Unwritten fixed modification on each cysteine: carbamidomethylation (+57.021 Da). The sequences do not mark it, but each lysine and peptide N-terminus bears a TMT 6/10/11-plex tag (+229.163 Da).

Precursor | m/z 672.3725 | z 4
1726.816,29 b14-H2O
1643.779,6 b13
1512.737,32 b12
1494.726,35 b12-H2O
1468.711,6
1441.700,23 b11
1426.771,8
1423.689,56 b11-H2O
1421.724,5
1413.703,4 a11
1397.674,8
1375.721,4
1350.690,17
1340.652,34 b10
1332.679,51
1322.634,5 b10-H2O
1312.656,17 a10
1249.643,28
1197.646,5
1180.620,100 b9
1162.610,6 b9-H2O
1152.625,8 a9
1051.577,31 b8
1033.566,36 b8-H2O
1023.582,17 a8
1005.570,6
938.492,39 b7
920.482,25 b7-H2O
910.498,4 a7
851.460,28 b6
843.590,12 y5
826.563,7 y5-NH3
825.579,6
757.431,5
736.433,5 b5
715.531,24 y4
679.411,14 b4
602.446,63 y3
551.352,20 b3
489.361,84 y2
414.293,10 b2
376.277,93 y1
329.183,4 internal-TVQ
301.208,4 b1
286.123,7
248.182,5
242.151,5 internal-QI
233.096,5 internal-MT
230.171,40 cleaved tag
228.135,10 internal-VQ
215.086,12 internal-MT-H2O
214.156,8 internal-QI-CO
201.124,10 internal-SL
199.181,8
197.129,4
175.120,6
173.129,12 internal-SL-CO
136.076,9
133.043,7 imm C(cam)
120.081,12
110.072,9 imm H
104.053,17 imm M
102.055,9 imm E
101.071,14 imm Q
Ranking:
1. ALHQGDSLECTAMTVQILLK [0.99]
Chemical formula: C111[13C]8H202N28[15N]2O35S2 | Calculated mass: 2685.4599 Da | Error: +0.4 ppm | Explained intensity: 84% | Cleavages seen: 18 of 19 | From protein: Coatomer subunit epsilon (COPE, O14579) | Position in protein: 139-158 | Stretches of unproven order: T14-V15

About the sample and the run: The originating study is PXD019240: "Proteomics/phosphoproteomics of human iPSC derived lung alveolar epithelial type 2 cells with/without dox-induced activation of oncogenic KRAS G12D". The sample under study is from Homo sapiens. Recorded for this sample: strain: iPSC line with NKX2-1 GFP and SFTPC tdTomato reporters; material: iPSC-derived alveolar epithelial type 2 cells; genotype: doxycycline-inducible KRAS G12D in AAVS1; extract: whole proteome; tmt mix: doxycycline vs vehicle. The proteins underwent trypsin digestion. Instrument = Q Exactive HF-X. Peaks come from MaxQuant's processed lists, in which most multiply charged fragments are given as 1+.